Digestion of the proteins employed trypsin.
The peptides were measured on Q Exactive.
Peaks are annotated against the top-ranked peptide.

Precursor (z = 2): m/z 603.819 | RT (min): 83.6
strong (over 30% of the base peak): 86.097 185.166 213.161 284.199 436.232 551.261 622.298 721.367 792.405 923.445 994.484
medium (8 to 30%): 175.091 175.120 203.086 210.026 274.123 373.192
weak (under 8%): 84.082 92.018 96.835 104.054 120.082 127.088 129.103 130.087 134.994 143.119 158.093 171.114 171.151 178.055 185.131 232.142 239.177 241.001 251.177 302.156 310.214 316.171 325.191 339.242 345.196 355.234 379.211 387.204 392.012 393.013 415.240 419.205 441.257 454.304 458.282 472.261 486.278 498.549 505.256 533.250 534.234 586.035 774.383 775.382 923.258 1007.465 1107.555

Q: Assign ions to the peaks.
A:
- 86.097: L/I immonium
- 104.054: M immonium
- 120.082: F immonium
- 143.119: internal-AV-28
- 158.093: y1-17
- 171.114: internal-AV
- 175.091: internal-AM-28
- 175.120: y1
- 185.131: internal-IA
- 185.166: a2
- 203.086: internal-AM
- 213.161: b2
- 232.142: y2
- 274.123: internal-AMA
- 284.199: b3
- 302.156: internal-MAV
- 316.171: internal-IAM
- 373.192: internal-AMAV
- 379.211: y3
- 415.240: b4
- 419.205: y4-17
- 436.232: y4
- 458.282: a5
- 486.278: b5
- 534.234: y5-17
- 551.261: y5
- 622.298: y6
- 721.367: y7
- 775.382: y8-17
- 792.405: y8
- 923.445: y9
- 994.484: y10

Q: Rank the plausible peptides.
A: VIAMAVAN[Deamidated]GFGR
Estimated probability: 99%

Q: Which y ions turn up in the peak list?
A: y1, y2, y3, y4, y5, y6, y7, y8, y9 and y10.